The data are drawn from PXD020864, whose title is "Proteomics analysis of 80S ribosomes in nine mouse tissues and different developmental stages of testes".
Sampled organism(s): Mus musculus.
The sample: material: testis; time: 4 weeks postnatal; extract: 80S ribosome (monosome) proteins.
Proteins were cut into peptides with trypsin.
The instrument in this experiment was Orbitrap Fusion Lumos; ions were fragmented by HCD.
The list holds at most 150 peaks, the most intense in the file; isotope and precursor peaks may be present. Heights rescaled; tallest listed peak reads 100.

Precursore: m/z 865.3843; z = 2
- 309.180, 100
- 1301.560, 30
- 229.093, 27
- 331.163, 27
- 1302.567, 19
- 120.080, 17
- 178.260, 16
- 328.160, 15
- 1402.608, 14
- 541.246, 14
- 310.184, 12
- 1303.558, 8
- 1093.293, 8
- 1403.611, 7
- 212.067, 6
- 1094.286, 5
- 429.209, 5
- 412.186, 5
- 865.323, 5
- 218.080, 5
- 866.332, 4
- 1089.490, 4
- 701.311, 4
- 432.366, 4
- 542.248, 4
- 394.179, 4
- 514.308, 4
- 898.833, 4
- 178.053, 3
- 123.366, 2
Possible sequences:
- NNVTPDMMEEMYKK	0.90
Molecular formula: C72H116N18O25S3 | Error: +1.1 ppm | Cleavages seen: 4 of 13 | From protein: Large ribosomal subunit protein uL18 (Rpl5, P47962) | Observed mass: 1728.754 Da | Residues the ladder does not order: P5-D6, M7-K14
Peaks accounted for:
1089.490 → y8
1301.560 → y10
1402.608 → y11
229.093 → b2
328.160 → b3
429.209 → b4
212.067 → b2-NH3
412.186 → b4-NH3
1302.567 → y10 iso1
1403.611 → y11 iso1